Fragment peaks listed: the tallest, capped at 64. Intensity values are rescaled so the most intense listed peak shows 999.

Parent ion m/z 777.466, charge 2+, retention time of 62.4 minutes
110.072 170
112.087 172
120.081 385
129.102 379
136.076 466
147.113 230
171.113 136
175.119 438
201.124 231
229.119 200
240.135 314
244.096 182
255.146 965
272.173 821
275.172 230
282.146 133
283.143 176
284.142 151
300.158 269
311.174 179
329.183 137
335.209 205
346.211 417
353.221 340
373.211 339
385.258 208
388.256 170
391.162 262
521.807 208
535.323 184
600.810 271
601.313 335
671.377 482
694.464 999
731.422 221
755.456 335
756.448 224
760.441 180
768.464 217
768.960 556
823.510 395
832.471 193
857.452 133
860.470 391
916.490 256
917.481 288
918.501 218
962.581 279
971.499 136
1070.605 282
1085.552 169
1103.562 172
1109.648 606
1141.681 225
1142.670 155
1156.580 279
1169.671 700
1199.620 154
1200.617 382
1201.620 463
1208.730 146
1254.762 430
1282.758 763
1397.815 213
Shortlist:
1. LGGTVFREPIVIPR (near certain)
Mods: none
Calculated mass: 1552.9089 Da
Intensity explained: 51%
Backbone bonds with an ion: 8 of 13
Organism: Saccharomyces cerevisiae
Measured neutral mass: 1552.917 Da
Specificity: one end was not made by the enzyme
Order not shown by the fragments: L1-G2, G3-T4, V5-R7, P9-I10
Assigned peaks:
112.087,Imm-R-17
120.081,Imm-F
171.113,b2
175.119,y1
201.124,int TV
255.146,y2-17
272.173,y2
311.174,b4-18
329.183,b4
385.258,y3
694.464,y6
731.422,b7
768.464,precursor-18^2
768.960,precursor-17^2
823.510,y7
832.471,a8
860.470,b8
962.581,y8-17
1070.605,b10
1109.648,y9-17
1141.681,a11
1169.671,b11
1208.730,y10-17
1254.762,a12
1282.758,b12

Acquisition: The material is from Saccharomyces cerevisiae. Sample conditions: material: mitochondria; genotype: fmp40 deletion; method: Orbitrap Exploris 480, DDA positive mode. The proteins were cleaved with trypsin. Fragmentation by HCD.